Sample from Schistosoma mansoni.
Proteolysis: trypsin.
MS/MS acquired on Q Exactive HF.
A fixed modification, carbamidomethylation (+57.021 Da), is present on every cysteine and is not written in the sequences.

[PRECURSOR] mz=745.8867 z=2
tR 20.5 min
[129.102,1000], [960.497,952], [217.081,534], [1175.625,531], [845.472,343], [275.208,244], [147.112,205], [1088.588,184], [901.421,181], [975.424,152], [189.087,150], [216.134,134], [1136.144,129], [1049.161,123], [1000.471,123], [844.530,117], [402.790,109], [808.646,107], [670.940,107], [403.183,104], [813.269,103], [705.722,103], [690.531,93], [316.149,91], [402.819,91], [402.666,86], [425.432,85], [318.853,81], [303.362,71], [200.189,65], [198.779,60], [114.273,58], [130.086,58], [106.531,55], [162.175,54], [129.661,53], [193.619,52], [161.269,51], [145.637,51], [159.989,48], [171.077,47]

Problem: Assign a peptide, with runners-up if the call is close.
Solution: TDVSKDEAEQIKK - 0.99

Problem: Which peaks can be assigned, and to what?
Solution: 129.10: y1-H2O | 130.09: y1-NH3 | 147.11: y1 | 189.09: a2 | 216.13: SK internal | 217.08: b2 | 275.21: y2 | 316.15: b3 | 403.18: b4 | 845.47: y7 | 960.50: y8 | 975.42: b9 | 1088.59: y9 | 1175.63: y10

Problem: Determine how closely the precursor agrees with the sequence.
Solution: The mass error is -2.4 ppm, as the calculated m/z is 745.8885.

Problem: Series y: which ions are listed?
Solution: y1, y2, y7, y8, y9 and y10.

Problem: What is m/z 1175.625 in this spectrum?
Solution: The signal at m/z 1175.625 corresponds to y10, namely the last 10 residues (SKDEAEQIKK), charge 1+.

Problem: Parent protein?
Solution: Mitochondrial 60S ribosomal protein L7/L12,putative (G4LVG9), residues 157 to 169.